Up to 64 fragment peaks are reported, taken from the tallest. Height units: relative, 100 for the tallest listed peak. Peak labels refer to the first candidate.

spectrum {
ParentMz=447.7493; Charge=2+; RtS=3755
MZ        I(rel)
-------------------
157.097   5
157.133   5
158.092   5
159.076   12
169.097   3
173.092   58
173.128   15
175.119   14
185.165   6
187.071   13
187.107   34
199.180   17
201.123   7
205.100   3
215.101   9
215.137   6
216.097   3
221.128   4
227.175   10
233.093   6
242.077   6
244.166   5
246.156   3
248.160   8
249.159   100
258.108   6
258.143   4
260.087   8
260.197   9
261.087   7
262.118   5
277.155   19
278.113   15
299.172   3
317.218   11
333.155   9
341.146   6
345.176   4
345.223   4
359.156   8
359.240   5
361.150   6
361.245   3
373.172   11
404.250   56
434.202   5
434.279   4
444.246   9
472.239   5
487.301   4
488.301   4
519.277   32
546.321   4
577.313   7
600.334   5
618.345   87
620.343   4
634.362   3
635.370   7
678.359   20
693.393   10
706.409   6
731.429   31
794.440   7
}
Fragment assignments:
m/z 249.159: a2+
m/z 618.345: y6+
m/z 404.250: y4+
m/z 187.107: int. VD-CO
m/z 519.277: y5+
m/z 731.429: y7+
m/z 277.155: b2+
m/z 317.218: y3+
m/z 373.172: int. DSGL
m/z 215.101: int. VD
m/z 260.197: y2+
m/z 359.156: int. VDSG
m/z 260.087: int. DSG
m/z 242.077: int. DSG-H2O
m/z 600.334: y6-H2O+
m/z 258.143: int. SGL
Leading candidate: YLVDSGLK
Match probability: 0.99
Mods: none | Share of listed intensity explained: 53% | Taxon: Ruegeria pomeroyi
Probably co-isolated: VTFNAITK, charge 2, m/z 447.26; its peaks: b2+ 201.123, y2+ 248.160, y3+ 361.245, y5+ 546.321, y6+ 693.393, y7+ 794.440

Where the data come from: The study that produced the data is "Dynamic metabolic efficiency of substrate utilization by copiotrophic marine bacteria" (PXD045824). Species in the dataset: Alteromonas macleodii and Ruegeria pomeroyi DSS-3. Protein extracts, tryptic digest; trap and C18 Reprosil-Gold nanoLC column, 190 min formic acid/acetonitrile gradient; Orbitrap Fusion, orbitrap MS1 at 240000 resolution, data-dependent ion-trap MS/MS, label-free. Conditions of this sample: strain: DSS-3; material: cells; medium: acetate. The digest was prepared with trypsin. MS used: Orbitrap Fusion.